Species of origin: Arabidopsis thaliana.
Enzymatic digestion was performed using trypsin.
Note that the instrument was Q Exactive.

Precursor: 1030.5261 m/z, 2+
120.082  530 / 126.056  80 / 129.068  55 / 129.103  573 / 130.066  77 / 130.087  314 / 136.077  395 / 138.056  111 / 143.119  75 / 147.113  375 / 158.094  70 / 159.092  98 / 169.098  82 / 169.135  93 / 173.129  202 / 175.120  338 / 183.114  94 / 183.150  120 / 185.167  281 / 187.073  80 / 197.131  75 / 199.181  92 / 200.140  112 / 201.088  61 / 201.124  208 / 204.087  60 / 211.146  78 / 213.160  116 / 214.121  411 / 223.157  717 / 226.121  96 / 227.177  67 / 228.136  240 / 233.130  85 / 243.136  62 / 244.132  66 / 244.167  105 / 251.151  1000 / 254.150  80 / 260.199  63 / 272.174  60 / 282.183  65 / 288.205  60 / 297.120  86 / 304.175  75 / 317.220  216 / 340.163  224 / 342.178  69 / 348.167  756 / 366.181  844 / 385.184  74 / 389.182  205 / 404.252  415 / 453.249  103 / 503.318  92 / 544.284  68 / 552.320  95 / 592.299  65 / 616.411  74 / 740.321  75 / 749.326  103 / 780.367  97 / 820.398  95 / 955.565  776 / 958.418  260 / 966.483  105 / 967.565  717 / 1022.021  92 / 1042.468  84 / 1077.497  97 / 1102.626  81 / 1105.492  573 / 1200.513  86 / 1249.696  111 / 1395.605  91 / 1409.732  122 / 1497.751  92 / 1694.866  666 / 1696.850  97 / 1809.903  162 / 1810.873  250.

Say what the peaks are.
120.082  imm F
129.103  y1-H2O
130.087  y1-NH3
147.113  y1
185.167  int LV-CO
200.140  int NL-CO
213.160  int LV
223.157  a2
226.121  int PQ
228.136  int NL
244.132  int VSG
251.151  b2
260.199  y2
317.220  y3
340.163  int PQN
348.167  b3-H2O
366.181  b3
404.252  y4
453.249  int PQNL
503.318  y5
552.320  int PQNLV
616.411  y6
820.398  b14-NH3++
955.565  y9
958.418  b8
1022.021  precursor-NH3++
1102.626  y10
1105.492  b9
1249.696  y11
1409.732  y12
1694.866  y15
1809.903  y16

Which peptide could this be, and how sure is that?
HLDPTSC[+57.0215]FFPQNLVSGIK
Match probability: 99%
Runners-up: -

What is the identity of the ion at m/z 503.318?
Peak at m/z 503.318, assigned y5: the last 5 residues (VSGIK), charge 1+.

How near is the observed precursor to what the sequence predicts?
Calculated m/z: 1030.5171; error: +8.7 ppm.

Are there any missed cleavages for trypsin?
None were missed.

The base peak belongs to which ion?
That peak, m/z 251.151, is b2: the first 2 residues (HL), charge 1+.